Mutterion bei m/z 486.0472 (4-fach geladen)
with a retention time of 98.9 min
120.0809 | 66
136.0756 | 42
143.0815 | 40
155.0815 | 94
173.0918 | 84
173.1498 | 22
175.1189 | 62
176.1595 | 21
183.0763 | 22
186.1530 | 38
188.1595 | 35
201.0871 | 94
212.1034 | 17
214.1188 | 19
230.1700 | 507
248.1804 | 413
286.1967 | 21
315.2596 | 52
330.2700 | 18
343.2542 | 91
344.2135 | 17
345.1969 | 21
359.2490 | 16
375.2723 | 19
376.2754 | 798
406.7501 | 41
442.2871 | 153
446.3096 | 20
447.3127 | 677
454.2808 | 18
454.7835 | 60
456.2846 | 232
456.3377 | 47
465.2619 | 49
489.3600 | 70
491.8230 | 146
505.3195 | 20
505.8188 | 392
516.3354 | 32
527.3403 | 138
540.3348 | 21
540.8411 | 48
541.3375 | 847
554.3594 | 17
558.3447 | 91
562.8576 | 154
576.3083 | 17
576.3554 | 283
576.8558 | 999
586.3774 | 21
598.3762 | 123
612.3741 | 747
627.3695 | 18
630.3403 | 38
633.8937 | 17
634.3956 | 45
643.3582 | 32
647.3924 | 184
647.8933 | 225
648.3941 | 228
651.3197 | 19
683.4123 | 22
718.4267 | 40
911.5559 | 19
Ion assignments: {"y1": 376.2754, "y2": 447.3127, "y3": 576.3554, "y4": 647.3924, "y5": 718.4267, "b3++": 286.1967, "b6++": 406.7501, "b7": 911.5559, "b7++": 456.2846, "b8++": 505.8188, "b9++": 541.3375, "b10++": 576.8558, "b11++": 612.3741, "b12++": 647.8933, "b13++": 683.4123, "y1-NH3": 359.2490, "y3-H2O": 558.3447, "b3-NH3": 554.3594, "internal AA": 143.0815, "internal PG": 155.0815, "internal AE-CO": 173.0918, "internal AE-H2O": 183.0763, "internal AE": 201.0871, "internal AAA": 214.1188, "whole tag": 230.1700, "b12++ 13C": 648.3941}
Likeliest peptide: GRK(tmt)PGSVVAAAAAEAK(tmt)
Reliability: very high
Elemental formula: C79[13C]8H151N23[15N]2O24 | Calculated monoisotopic mass: 1940.1573 Da | Mass error: +1.2 ppm | Explained intensity: 75% | Cleavages seen: 11 of 15 | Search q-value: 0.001 | Taxon: Homo sapiens | Order not shown by the fragments: G1-K3, P4-S6

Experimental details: The specimen is from Homo sapiens. Sample details: material: lung tissue; clinical group: never-smoker lung adenocarcinoma without EGFR or ALK alteration; extract: tryptic peptides, high-pH reversed-phase fraction, global proteome; fraction: 19. Digest: trypsin. Peptides were fragmented with HCD and the spectra were recorded on Q Exactive.